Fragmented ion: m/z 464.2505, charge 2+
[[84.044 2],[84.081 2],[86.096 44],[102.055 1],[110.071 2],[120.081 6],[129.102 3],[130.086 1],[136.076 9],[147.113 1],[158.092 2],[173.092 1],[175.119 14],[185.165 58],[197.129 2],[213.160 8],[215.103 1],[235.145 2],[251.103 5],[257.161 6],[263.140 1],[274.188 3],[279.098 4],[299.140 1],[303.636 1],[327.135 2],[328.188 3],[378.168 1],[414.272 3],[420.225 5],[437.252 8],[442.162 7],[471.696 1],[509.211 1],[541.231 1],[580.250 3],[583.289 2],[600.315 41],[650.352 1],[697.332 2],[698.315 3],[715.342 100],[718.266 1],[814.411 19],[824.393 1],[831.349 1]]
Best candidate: LVDYYVR
Probability correct: 99%
Competing matches: none found
Calculated mass: 926.4862 Da
Mass error: +0.3 ppm
Share of listed intensity explained: 91%
Bonds covered: 6 of 6
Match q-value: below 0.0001
Source protein: Sedoheptulose-1,7-bisphosphatase, chloroplastic (KIW84_053711, A0A9D4WVP7)
Location: 271-277
Observed mass: 926.486 Da
Stretches of unproven order: none
Fragment assignments: 86.096 Imm-L/I | 136.076 Imm-Y | 158.092 y1-NH3 | 175.119 y1 | 185.165 a2 | 213.160 b2 | 215.103 int. VD | 235.145 int. YV-CO | 251.103 int. DY-CO | 257.161 y2-NH3 | 263.140 int. YV | 274.188 y2 | 279.098 int. DY | 299.140 int. YY-CO | 327.135 int. YY | 328.188 b3 | 378.168 int. VDY | 420.225 y3-NH3 | 437.252 y3 | 442.162 int. DYY | 541.231 int. VDYY | 583.289 y4-NH3 | 600.315 y4 | 697.332 y5-H2O | 698.315 y5-NH3 | 715.342 y5 | 814.411 y6

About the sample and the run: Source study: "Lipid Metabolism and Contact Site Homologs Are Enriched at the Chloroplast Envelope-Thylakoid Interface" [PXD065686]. Source organism: Lathyrus oleraceus. Sample conditions: material: chloroplast membrane fraction; extract: sucrose gradient membrane fraction, in-gel tryptic digest. enzyme=trypsin. Mass spectrometer used: Orbitrap Eclipse.